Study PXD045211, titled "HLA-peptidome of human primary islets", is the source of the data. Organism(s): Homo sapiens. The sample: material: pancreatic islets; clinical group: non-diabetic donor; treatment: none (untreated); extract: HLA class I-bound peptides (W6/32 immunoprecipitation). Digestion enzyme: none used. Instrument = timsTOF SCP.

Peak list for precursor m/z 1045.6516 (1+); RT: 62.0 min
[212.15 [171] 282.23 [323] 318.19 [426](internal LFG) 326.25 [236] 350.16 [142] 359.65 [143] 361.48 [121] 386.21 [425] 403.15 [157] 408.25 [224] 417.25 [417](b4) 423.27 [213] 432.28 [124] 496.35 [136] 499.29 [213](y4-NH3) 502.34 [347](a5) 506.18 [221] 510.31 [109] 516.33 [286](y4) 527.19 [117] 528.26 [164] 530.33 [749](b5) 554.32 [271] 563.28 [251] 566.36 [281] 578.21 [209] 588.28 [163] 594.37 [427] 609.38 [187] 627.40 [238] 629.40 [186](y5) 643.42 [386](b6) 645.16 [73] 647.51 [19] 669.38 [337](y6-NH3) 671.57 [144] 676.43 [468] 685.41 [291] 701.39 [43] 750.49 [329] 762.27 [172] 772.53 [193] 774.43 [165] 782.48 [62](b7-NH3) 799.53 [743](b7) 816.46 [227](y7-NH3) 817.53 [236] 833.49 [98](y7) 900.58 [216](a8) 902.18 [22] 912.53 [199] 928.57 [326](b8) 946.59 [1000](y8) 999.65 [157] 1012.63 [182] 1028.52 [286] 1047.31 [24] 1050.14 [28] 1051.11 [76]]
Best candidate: VLFGLLREV
Reliability: 99%
Mods: none
Elemental formula: C50H84N12O12
Bond coverage: 7 of 8
Source protein: Pre-mRNA-splicing factor ATP-dependent RNA helicase PRP16 (DHX38, Q92620)
Location: 663-671
Protein's organism: Homo sapiens
Residues whose order the peaks leave open: F3-G4